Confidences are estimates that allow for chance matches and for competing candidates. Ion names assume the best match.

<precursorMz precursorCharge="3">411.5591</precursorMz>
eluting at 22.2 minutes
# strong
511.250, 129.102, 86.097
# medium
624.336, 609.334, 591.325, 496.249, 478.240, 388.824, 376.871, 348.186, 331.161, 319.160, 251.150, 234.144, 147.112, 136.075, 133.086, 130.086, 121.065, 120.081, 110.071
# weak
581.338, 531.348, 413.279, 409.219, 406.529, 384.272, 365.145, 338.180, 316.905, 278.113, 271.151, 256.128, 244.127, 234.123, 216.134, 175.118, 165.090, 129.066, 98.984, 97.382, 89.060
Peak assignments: 147.112 (y1+), 234.144 (y2+), 348.186 (y3+), 511.250 (y4+), 256.128 (y4++), 624.336 (y5+), 251.150 (b2+), 338.180 (b3+), 409.219 (b4+), 496.249 (b5+), 609.334 (b6+), 129.102 (y1-H2O+), 130.086 (y1-NH3+), 216.134 (y2-H2O+), 331.161 (y3-NH3+), 478.240 (b5-H2O+), 591.325 (b6-H2O+), 581.338 (a6+), 278.113 (int. YN), 365.145 (int. YNS), 86.097 (imm. L/I), 110.071 (imm. H), 136.075 (imm. Y)
Call: LHSASLIYNSK
Assignment confidence: 0.99
Runners-up: none found
Formula: C55H89N15O17; Calculated monoisotopic mass: 1231.6561 Da; Intensity explained: 77%; Cleavages seen: 9 of 10; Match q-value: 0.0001; Source protein: U3 small nucleolar RNA-associated protein 10 (UTP10, P42945); Stretches of unproven order: L1-H2

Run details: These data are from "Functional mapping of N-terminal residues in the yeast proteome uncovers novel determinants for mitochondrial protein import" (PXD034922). Organism(s): Saccharomyces cerevisiae. Experimental condition: strain: BY4741; material: cells; genotype: ARD1-protein A tagged; treatment: bait Ard1p (NatA); extract: IgG affinity purification of translating ribosomes (sel-TRAP). The proteins underwent trypsin digestion. Mass spectrometer: Q Exactive. Fragmentation method: HCD.